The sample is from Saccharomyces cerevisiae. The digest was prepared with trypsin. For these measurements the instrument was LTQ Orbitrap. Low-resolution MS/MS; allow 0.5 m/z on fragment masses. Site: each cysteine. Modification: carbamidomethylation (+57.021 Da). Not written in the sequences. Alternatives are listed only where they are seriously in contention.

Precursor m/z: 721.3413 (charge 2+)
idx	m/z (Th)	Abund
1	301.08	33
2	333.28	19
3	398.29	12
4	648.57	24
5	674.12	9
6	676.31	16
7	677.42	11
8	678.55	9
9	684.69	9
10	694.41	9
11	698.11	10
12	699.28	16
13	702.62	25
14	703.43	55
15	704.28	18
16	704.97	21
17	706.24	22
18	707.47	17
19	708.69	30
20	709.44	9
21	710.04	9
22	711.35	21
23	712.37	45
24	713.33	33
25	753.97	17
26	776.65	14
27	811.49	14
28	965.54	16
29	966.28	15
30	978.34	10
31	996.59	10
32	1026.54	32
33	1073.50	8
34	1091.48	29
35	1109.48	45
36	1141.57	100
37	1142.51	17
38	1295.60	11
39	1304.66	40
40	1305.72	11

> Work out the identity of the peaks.
- 333.28: y2
- 811.49: y6
- 1026.54: y8
- 1141.57: y9
- 1304.66: y10
- 301.08: b2
- 1109.48: b9
- 1295.60: b10
- 978.34: b8-H2O
- 1091.48: b9-H2O
- 648.57: y5 or b10 2+
- 712.37: parent-H2O 2+
- 1142.51: y9 isotope
- 1305.72: y10 isotope

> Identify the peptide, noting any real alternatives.
#1 HYDNTYTTIWK 99%

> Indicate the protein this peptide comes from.
Chromatin-remodeling ATPase INO80 (INO80, P53115), residues 468 to 478.

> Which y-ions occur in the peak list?
y2, y6, y8, y9 and y10.